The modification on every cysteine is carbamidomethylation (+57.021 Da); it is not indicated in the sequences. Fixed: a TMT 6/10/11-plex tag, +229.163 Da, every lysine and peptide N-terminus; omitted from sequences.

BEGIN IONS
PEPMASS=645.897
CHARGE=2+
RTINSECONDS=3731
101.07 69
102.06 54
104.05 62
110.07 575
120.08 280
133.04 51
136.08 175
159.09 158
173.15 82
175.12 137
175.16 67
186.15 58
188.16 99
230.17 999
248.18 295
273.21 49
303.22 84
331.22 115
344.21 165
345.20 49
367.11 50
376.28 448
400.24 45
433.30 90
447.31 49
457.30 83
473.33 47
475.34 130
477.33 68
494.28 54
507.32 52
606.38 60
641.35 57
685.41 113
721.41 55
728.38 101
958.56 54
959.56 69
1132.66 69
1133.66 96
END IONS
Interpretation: NLIDVMK - near certain
Molecular formula: C52[13C]8H105N11[15N]2O15S; Calculated mass: 1289.7783 Da; Intensity explained: 38%; Cleavages seen: 6 of 6; Protein match: Sorting and assembly machinery component 50 homolog, like (SAMM50, I3K1V5); Taxon: Oreochromis niloticus; Precursor neutral mass: 1289.779 Da
Labelled peaks: 104.05 imm(M) | 230.17 whole tag | 344.21 b1 | 376.28 y1 | 457.30 b2 | 507.32 y2 | 606.38 y3 | 685.41 b4 | 721.41 y4

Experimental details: Organism(s): Oreochromis niloticus niloticus. Conditions of this sample: fraction: 5. Proteolysis: trypsin. Fragment spectra were generated by HCD and measured on Q Exactive.